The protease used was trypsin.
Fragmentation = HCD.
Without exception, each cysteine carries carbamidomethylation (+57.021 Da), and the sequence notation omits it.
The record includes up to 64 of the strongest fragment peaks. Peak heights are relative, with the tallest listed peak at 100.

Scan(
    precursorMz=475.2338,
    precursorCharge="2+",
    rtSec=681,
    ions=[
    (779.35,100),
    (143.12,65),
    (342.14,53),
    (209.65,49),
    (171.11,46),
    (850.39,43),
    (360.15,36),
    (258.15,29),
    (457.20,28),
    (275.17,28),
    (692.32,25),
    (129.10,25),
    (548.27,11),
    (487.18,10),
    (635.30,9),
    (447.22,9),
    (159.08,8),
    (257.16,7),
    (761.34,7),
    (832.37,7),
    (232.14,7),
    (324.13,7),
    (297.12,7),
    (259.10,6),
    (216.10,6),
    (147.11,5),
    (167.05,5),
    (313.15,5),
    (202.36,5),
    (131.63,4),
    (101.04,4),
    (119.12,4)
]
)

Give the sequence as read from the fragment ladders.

Neutral precursor mass: 948.453 Da, from m/z 475.2338 at charge 2+.

Start at 19.018 (water plus a proton) and follow the y series from the C-terminus:
y1 147.11: +128.09 = K
y2 275.17: +128.06 = Q
y4 447.22: +172.05 = possibly D + G (order not shown)
y5 548.27: +101.05 = T
y6 635.30: +87.03 = S
y7 692.32: +57.02 = G
y8 779.35: +87.03 = S
y9 850.39: +71.04 = A
Whole peptide (MH+) minus the last y ion: 99.07 = V

Take a proton (1.007) as the start and read the b series from the N-terminus:
b2 171.11: +170.10 = possibly A + V, or G + L/I (order not shown)
b3 258.15: +87.04 = S

So far the sequence reads VASGST<gap 172.05>QK, with masses in place of the unread parts.

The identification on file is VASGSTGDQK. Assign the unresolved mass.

172.05 Da is GD, whose residues add up to 172.048.
Its calculated mass is 948.451 Da, and the precursor gives 948.453.

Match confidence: 0.99
What each peak is: 779.35 y8 | 143.12 a2 | 171.11 b2 | 850.39 y9 | 258.15 b3 | 275.17 y2 | 692.32 y7 | 129.10 y1-H2O | 548.27 y5 | 635.30 y6 | 447.22 y4 | 159.08 int. AS | 257.16 y2-H2O | 761.34 y8-H2O | 216.10 int. ASG | 147.11 y1